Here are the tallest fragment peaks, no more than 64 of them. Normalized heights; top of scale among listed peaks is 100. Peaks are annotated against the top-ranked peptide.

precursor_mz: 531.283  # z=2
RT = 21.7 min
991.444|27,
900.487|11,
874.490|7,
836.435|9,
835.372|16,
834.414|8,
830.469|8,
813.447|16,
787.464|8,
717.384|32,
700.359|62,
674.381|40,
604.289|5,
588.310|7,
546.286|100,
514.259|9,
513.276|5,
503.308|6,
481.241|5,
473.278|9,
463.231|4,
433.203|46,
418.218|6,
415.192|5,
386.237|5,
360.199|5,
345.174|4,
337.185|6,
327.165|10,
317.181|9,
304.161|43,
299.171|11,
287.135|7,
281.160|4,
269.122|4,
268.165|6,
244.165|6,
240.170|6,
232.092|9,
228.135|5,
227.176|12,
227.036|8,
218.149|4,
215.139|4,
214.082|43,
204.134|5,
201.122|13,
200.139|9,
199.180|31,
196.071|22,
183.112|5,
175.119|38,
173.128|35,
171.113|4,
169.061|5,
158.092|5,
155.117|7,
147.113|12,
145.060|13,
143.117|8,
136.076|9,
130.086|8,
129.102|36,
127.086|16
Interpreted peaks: [(175.119, "y1 +R"), (304.161, "y2 +E"), (433.203, "y3 +E"), (546.286, "y4 +I"), (717.384, "y5 +K(+43.01)"), (830.469, "y6 +L"), (145.060, "b2 +GS"), (232.092, "b3 +S"), (345.174, "b4 +L"), (158.092, "y1-NH3"), (287.135, "y2-NH3"), (415.192, "y3-H2O"), (700.359, "y5-NH3"), (813.447, "y6-NH3"), (214.082, "b3-H2O"), (327.165, "b4-H2O"), (317.181, "a4"), (173.128, "internal-SL-CO"), (183.112, "internal-SL-H2O"), (201.122, "internal-SL")]
Matches: {"GSSLK(+43.01)IEER": 0.90}
Bonds covered: 7 of 8
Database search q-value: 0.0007
Protein: Caldesmon (CALD1, Q05682)
Organism: Homo sapiens
Measured neutral mass: 1060.551 Da

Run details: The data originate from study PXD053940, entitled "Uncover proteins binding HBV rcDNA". Biological source: Homo sapiens. The protease used was trypsin. Spectra from Orbitrap Exploris 480, fragmentation method HCD.